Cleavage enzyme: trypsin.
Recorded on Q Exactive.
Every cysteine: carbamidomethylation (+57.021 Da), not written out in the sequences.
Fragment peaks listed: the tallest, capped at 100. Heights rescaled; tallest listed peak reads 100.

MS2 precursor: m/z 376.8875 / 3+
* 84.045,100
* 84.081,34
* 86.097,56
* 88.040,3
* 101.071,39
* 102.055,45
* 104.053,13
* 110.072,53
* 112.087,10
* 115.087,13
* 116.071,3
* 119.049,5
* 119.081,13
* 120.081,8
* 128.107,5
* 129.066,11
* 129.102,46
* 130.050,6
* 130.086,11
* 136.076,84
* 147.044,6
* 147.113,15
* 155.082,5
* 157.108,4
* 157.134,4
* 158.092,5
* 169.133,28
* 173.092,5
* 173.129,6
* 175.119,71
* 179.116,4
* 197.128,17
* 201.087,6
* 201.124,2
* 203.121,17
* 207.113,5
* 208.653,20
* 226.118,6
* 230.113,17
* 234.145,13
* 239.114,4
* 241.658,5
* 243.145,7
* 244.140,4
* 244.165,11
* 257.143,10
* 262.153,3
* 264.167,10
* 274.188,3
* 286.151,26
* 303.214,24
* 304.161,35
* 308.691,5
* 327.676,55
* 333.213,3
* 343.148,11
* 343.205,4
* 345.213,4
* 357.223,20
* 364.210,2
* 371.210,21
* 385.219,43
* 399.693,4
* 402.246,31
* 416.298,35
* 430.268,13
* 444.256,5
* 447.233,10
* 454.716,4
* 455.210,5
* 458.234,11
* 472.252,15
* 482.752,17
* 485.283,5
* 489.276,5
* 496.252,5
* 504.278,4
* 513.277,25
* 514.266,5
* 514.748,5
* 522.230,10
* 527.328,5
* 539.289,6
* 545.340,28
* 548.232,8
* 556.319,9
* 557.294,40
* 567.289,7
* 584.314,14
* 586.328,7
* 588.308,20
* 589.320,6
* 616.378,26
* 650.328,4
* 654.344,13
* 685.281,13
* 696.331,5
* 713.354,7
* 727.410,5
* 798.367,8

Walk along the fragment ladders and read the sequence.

With a charge of 3+, the precursor at m/z 376.8875 amounts to 1127.641 Da as a neutral molecule.

y ions read from the C-terminal end; the starting point is water plus a proton (19.018):
y1 175.119: +156.101 = R
y2 303.214: +128.095 = K
y3 416.298: +113.084 = L/I
y4 545.340: +129.042 = E
y5 616.378: +71.038 = A
Difference between MH+ and the last y ion: 512.27 = a gap, left open

Start at 1.007 (a proton) and follow the b series from the N-terminus:
b2 286.151: +285.144 = a gap that fits E + R, or V + W (order open)
b3 385.219: +99.068 = V
b4 513.277: +128.058 = Q
b5 584.314: +71.037 = A
b6 713.354: +129.040 = E
Mass difference, last b ion to MH+ minus H2O: 397.28 = a gap, left open

From these steps alone: (285.144 Da)VQAELKR. L stands for leucine or isoleucine, which have the same mass.

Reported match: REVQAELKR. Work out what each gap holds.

285.144: RE, 285.144 by calculation
Peptide mass: 1127.641 Da (calculated).

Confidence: firm, 99%
Interpreted peaks:
84.05	immonium E-H2O
84.08	immonium K-NH3
86.10	immonium L/I
101.07	immonium Q
102.06	immonium E
112.09	immonium R-NH3
157.11	y1-H2O
158.09	y1-NH3
175.12	y1
208.65	y3²⁺
257.14	b4²⁺
264.17	y4-H2O²⁺
286.15	b2
303.21	y2
308.69	y5²⁺
357.22	a3
364.21	y6-NH3²⁺
371.21	p-NH3³⁺
385.22	b3
416.30	y3
485.28	a4
496.25	b4-NH3
513.28	b4
527.33	y4-H2O
545.34	y4
556.32	a5
567.29	b5-NH3
584.31	b5
616.38	y5
696.33	b6-NH3
713.35	b6
727.41	y6-NH3